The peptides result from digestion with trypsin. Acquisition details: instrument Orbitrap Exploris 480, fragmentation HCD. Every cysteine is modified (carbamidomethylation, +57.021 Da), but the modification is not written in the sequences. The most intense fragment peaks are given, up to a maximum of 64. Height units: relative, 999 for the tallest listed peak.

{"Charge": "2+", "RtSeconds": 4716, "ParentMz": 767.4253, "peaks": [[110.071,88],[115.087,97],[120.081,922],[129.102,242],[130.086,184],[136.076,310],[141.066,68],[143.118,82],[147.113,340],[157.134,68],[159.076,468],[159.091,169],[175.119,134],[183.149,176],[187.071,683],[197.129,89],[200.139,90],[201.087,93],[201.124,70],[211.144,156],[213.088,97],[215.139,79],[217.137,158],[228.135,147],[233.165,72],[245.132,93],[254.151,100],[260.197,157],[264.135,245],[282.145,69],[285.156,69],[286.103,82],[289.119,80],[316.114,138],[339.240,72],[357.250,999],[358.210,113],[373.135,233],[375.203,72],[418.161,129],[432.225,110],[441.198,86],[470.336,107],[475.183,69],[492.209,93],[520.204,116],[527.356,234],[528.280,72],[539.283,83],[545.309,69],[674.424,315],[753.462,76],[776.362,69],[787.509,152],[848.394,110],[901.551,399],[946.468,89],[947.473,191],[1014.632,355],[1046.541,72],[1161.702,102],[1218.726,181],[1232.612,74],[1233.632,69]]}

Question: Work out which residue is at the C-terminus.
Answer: Lysine, i.e. K.

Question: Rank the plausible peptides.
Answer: DAEGFINLFGLPLK
Probability: 90%
Close rivals: -

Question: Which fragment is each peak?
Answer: 120.08: F immonium | 129.10: y(1)-H2O | 130.09: y(1)-NH3 | 147.11: y(1) | 159.08: a(2) | 183.15: int LP-CO | 187.07: b(2) | 200.14: int IN-CO | 201.09: int AE | 211.14: int LP | 228.14: int IN | 260.20: y(2) | 316.11: b(3) | 339.24: y(3)-H2O | 357.25: y(3) | 373.14: b(4) | 375.20: int FIN | 432.23: int GFIN | 470.34: y(4) | 492.21: a(5) | 520.20: b(5) | 527.36: y(5) | 674.42: y(6) | 787.51: y(7) | 901.55: y(8) | 1014.63: y(9) | 1161.70: y(10) | 1218.73: y(11)

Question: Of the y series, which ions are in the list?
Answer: y1, y2, y3, y4, y5, y6, y7, y8, y9, y10 and y11.